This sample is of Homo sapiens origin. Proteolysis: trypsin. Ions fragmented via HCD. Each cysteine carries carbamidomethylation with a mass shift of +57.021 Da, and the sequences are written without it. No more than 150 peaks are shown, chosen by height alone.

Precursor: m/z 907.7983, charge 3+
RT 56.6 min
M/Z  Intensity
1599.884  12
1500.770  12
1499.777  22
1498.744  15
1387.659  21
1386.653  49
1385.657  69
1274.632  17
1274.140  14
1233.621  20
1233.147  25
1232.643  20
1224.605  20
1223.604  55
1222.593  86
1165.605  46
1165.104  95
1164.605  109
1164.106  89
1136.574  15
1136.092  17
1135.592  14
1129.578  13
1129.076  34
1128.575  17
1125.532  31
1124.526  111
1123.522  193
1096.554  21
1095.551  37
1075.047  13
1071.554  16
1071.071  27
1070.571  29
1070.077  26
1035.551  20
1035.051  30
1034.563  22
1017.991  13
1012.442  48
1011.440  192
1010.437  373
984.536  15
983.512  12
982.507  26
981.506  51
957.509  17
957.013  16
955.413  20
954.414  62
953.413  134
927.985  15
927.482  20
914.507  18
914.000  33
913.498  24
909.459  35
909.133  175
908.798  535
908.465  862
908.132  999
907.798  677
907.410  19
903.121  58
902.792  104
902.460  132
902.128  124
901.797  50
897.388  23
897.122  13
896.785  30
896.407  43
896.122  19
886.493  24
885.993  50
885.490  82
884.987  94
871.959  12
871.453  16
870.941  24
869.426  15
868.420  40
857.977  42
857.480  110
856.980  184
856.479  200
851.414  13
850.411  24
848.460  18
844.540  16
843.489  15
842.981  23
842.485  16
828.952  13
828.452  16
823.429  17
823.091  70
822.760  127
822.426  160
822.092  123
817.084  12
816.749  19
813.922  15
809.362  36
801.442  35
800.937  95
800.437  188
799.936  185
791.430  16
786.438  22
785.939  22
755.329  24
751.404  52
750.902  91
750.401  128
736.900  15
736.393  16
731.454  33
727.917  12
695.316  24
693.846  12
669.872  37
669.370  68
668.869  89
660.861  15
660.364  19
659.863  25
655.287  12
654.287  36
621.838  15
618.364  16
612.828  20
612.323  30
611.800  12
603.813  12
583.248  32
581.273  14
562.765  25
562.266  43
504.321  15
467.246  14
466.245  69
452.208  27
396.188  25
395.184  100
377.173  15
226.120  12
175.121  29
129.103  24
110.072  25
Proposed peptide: AWHGMATLLNKLYVIGGSNNDAGYR
Match confidence: 99%
Mods: none; Monoisotopic mass: 2720.3493 Da; Precursor mass error: +8.7 ppm; Species: Homo sapiens
Peak identities:
| m/z | ion |
|---|---|
| 110.07 | imm. H |
| 175.12 | y1 |
| 377.17 | b3-H2O |
| 395.18 | b3 |
| 396.19 | b3 isotope |
| 452.21 | b4 |
| 466.25 | y4 |
| 467.25 | y4 isotope |
| 504.32 | KLYV internal |
| 562.27 | y11^2+ |
| 562.77 | y11^2+ isotope |
| 581.27 | y5 |
| 583.25 | b5 |
| 603.81 | b11-NH3^2+ |
| 611.80 | y12^2+ |
| 612.32 | b11^2+ |
| 612.83 | b11^2+ isotope |
| 654.29 | b6 |
| 655.29 | b6 isotope |
| 659.86 | b12-H2O^2+ |
| 660.36 | b12-H2O^2+ isotope |
| 660.86 | b12-H2O^2+ 2nd isotope |
| 668.87 | b12^2+ |
| 669.37 | b12^2+ isotope |
| 669.87 | b12^2+ 2nd isotope |
| 695.32 | y6 |
| 750.40 | b13^2+ |
| 750.90 | b13^2+ isotope |
| 751.40 | b13^2+ 2nd isotope |
| 755.33 | b7 |
| 791.43 | b14-NH3^2+ |
| 799.94 | b14^2+ |
| 800.44 | b14^2+ isotope |
| 800.94 | b14^2+ 2nd isotope |
| 801.44 | b14^2+ 3rd isotope |
| 809.36 | y7 |
| 813.92 | y15^2+ |
| 822.09 | y23^3+ |
| 822.43 | y23^3+ isotope |
| 822.76 | y23^3+ 2nd isotope |
| 823.09 | y23^3+ 3rd isotope |
| 850.41 | b8-H2O |
| 851.41 | b8-H2O isotope |
| 856.48 | b15^2+ |
| 856.98 | b15^2+ isotope |
| 857.48 | b15^2+ 2nd isotope |
| 857.98 | b15^2+ 3rd isotope |
| 868.42 | b8 |
| 869.43 | b8 isotope |
| 870.94 | y16^2+ |
| 884.99 | b16^2+ |
| 885.49 | b16^2+ isotope |
| 885.99 | b16^2+ 2nd isotope |
| 886.49 | b16^2+ 3rd isotope |
| 901.80 | prec-H2O^3+ |
| 902.13 | prec-NH3^3+ |
| 902.46 | prec-NH3^3+ isotope |
| 902.79 | prec-NH3^3+ 2nd isotope |
| 903.12 | prec-NH3^3+ 3rd isotope |
| 907.80 | prec^3+ |
| 908.13 | prec^3+ isotope |
| 908.47 | prec^3+ 2nd isotope |
| 908.80 | prec^3+ 3rd isotope |
| 913.50 | b17^2+ |
| 914.00 | b17^2+ isotope |
| 914.51 | b17^2+ 2nd isotope |
| 927.48 | y17^2+ |
| 927.99 | y17^2+ isotope |
| 953.41 | y9 |
| 954.41 | y9 isotope |
| 955.41 | y9 2nd isotope |
| 957.01 | b18^2+ |
| 957.51 | b18^2+ isotope |
| 981.51 | b9 |
| 982.51 | b9 isotope |
| 983.51 | b9 2nd isotope |
| 1010.44 | y10 |
| 1011.44 | y10 isotope |
| 1012.44 | y10 2nd isotope |
| 1034.56 | y19^2+ |
| 1070.08 | y20^2+ |
| 1070.57 | y20^2+ isotope |
| 1071.07 | y20^2+ 2nd isotope |
| 1095.55 | b10 |
| 1096.55 | b10 isotope |
| 1123.52 | y11 |
| 1124.53 | y11 isotope |
| 1125.53 | y11 2nd isotope |
| 1128.58 | b21^2+ |
| 1129.08 | b21^2+ isotope |
| 1129.58 | b21^2+ 2nd isotope |
| 1135.59 | y21^2+ |
| 1136.09 | y21^2+ isotope |
| 1164.11 | b22^2+ |
| 1164.61 | b22^2+ isotope |
| 1165.10 | b22^2+ 2nd isotope |
| 1165.61 | b22^2+ 3rd isotope |
| 1222.59 | y12 |
| 1223.60 | y12 isotope |
| 1224.61 | y12 2nd isotope |
| 1232.64 | y23^2+ |
| 1233.15 | y23^2+ isotope |
| 1274.14 | b24^2+ |
| 1274.63 | b24^2+ isotope |
| 1385.66 | y13 |
| 1386.65 | y13 isotope |
| 1387.66 | y13 2nd isotope |
| 1498.74 | y14 |